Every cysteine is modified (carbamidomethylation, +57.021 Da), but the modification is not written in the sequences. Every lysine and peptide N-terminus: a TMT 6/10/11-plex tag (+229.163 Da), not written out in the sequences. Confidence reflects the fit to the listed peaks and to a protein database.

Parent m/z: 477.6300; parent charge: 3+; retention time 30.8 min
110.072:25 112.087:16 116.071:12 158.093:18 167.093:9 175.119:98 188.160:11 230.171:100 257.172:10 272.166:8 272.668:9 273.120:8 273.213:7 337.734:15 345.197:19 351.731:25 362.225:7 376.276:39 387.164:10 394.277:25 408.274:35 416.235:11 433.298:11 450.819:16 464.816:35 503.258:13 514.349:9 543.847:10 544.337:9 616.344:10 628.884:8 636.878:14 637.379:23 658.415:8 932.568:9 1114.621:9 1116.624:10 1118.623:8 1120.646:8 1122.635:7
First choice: DKIIVNDR (confident, 99%)
Formula: C57[13C]8H113N15[15N]2O18
Error: +1.6 ppm
Share of listed intensity explained: 56%
Cleavages seen: 6 of 7
Protein's organism: Mus musculus
Measured neutral mass: 1429.868 Da
Residues whose order the peaks leave open: N6-D7
Fragment matches: 175.119 is y1 +R, 503.258 is y4 +VND, 616.344 is y5 +I, 543.847 is y7++ +KI, 345.197 is b1 +D, 351.731 is b2++ +K, 408.274 is b3++ +I, 464.816 is b4++ +I, 514.349 is b5++ +V, 628.884 is b7++ +ND, 158.093 is y1-NH3, 273.120 is y2-NH3, 387.164 is y3-NH3, 112.087 is Imm-R-NH3, 230.171 is cleaved tag

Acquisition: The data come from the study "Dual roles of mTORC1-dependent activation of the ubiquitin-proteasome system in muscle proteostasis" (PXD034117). The analysed material came from Mus musculus. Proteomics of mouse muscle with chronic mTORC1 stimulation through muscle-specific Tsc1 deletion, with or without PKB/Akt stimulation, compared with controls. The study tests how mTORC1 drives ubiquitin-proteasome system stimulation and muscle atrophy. Sample conditions: material: skeletal muscle. Cleaved with trypsin. Spectrometer: Q Exactive HF.